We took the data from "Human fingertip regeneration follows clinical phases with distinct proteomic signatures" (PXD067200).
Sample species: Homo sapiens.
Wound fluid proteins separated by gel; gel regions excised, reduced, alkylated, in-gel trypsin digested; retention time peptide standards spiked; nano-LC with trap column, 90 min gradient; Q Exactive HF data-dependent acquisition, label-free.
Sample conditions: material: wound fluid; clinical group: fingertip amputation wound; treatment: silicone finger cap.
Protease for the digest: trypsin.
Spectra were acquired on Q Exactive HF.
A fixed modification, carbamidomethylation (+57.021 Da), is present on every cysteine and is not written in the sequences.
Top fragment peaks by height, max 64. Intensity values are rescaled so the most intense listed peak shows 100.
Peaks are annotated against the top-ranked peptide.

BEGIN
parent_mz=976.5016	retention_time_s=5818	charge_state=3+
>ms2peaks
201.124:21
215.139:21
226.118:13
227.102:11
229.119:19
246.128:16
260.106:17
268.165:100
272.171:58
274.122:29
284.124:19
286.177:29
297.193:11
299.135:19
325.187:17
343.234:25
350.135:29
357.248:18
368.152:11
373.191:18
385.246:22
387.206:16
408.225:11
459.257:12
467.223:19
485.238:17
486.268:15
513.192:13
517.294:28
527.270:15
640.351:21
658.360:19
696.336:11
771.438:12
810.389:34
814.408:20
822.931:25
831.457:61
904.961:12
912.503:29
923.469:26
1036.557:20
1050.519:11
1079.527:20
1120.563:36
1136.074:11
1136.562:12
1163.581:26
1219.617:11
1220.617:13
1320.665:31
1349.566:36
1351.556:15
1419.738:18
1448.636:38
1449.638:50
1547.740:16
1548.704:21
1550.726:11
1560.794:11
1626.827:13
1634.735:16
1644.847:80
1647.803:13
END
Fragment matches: y3 at 343.23; y5 at 517.29; y8 at 831.46; y11 at 1219.62; y12 at 1320.67; y13 at 1419.74; y16 at 1644.85; y16^2 at 822.93; b3 at 286.18; b4 at 385.25; b6 at 658.36; b7 at 771.44; b10 at 1120.56; y16-H2O at 1626.83; y16-NH3^2 at 814.41; b3-H2O at 268.17; b5-H2O at 527.27; b6-H2O at 640.35; a4 at 357.25; int(PGA) at 226.12; int(PGAV) at 325.19; int(LVC) at 373.19; int(CLI) at 387.21; int(LVCL) at 486.27; int(SDFY) at 513.19; y11 13C at 1220.62
Suggested sequence: ATLVCLISDFYPGAVTVAW(diox)KADSSPVK [40%]; alternatively anything else [60%]
Observed mass: 2926.483 Da